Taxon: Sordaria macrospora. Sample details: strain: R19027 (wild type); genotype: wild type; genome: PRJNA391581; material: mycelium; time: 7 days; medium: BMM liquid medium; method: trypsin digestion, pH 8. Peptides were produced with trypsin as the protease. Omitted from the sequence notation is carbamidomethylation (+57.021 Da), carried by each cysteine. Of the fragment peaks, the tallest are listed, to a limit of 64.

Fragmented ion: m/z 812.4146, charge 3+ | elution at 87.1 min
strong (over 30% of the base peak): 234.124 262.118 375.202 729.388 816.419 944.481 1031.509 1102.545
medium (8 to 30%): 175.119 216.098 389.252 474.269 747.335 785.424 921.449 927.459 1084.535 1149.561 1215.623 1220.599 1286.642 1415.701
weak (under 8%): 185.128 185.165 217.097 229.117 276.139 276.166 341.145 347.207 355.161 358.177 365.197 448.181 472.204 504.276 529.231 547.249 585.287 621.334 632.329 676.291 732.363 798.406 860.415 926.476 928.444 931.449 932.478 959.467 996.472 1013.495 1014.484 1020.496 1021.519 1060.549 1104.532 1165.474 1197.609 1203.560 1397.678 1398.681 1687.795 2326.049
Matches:
1) NFLVFQGDVEAIASQSPQDLTR: 0.99
Mods: none | Molecular formula: C107H167N29O36 | Calculated mass: 2434.2129 Da | Matched intensity: 86% | Bond coverage: 18 of 21 | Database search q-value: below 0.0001 | From protein: Structural maintenance of chromosomes protein (SMACR_04013, A0A8S8ZMK8) | Residues the ladder does not order: N1-F2, Q6-D8
Assigned peaks:
175.12: y1
185.13: internal AI
216.10: internal SQ
229.12: internal VE
234.12: a2
262.12: b2
276.17: y2
341.15: internal PQD
347.21: a3
358.18: b3-NH3
365.20: y6^2
375.20: b3
389.25: y3
448.18: internal FQGD
474.27: b4
504.28: y4
621.33: b5
632.33: y5
729.39: y6
732.36: b6-NH3
798.41: y7-H2O
816.42: y7
921.45: b8
926.48: y8-H2O
927.46: y8-NH3
944.48: y8
1013.50: y9-H2O
1014.48: y9-NH3
1031.51: y9
1084.54: y10-H2O
1102.55: y10
1149.56: b10
1197.61: y11-H2O
1203.56: b11-NH3
1215.62: y11
1220.60: b11
1398.68: y13-NH3
1415.70: y13